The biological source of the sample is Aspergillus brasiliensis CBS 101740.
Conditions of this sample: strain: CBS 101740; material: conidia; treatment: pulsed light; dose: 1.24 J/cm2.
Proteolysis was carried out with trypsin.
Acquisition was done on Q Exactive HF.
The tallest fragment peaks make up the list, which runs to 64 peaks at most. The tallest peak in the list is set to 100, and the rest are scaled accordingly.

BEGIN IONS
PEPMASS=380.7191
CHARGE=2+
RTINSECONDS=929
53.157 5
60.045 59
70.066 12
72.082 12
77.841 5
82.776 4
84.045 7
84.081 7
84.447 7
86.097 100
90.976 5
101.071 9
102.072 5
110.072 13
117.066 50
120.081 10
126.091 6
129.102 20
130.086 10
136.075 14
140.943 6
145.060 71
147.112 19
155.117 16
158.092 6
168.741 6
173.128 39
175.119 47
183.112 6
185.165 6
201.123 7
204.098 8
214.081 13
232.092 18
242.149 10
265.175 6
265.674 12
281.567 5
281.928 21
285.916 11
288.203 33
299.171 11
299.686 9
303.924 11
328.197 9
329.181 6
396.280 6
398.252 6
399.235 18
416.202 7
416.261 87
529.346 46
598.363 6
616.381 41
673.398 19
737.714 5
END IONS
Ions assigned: y_1 175.119, y_2 288.203, y_3 416.261, y_4 529.346, y_4(2+) 265.175, y_5 616.381, y_6 673.398, b_2 145.060, b_3 232.092, y_1-17 158.092, y_3-18 398.252, y_3-17 399.235, y_5-18 598.363, y_5-18(2+) 299.686, y_6-18(2+) 328.197, b_3-18 214.081, a_1 60.045, a_2 117.066, a_3 204.098, int(SL-28) 173.128, int(SL-18) 183.112, int(SL) 201.123, int(LQ) 242.149, int(SLQ) 329.181, imm. Q-17 84.045, imm. L/I 86.097, imm. Q 101.071
Sequence: SGSLQIR
Probability: 0.99
Mods: none; Theoretical neutral mass: 759.4239 Da; Intensity explained: 73%; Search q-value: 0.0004; Source protein: Uncharacterized protein (ASPBRDRAFT_191808, A0A1L9UV60); Residues: 160-166; Protein's organism: Aspergillus brasiliensis; Order taken from the database: none